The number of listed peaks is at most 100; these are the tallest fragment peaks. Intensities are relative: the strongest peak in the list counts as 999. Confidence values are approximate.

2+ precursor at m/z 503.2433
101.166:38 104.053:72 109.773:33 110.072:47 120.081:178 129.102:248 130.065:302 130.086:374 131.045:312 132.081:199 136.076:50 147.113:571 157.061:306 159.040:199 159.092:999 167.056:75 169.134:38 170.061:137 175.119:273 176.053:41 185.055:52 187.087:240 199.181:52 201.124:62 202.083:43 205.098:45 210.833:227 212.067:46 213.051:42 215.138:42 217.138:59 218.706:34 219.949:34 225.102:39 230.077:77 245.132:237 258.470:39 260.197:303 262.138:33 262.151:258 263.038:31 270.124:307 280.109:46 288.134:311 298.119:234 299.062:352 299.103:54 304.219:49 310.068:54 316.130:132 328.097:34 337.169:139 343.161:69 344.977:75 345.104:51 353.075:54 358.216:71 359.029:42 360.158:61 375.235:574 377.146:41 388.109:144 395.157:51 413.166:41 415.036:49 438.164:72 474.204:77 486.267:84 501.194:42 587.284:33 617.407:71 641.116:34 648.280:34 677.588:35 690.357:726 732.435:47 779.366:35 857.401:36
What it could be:
1) EWWELSR - 80%
Measured neutral mass: 1004.472 Da
Identified fragments:
159.092,W immonium
175.119,y1
262.151,y2
288.134,a2
298.119,b2-H2O
316.130,b2
337.169,y5-NH3++
375.235,y3
486.267,y4-H2O
690.357,y5

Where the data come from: The origin of the sample is Homo sapiens. Label-free quantitative proteomics of microvessels isolated from human brain samples to measure drug-metabolizing enzymes, transporters and other proteins for use in physiologically based pharmacokinetic models. The samples are individual donor brains. Sample conditions: material: brain microvessels; extract: tryptic peptides (FASP). The digest was prepared with trypsin. MS/MS on Q Exactive HF, fragmentation by HCD.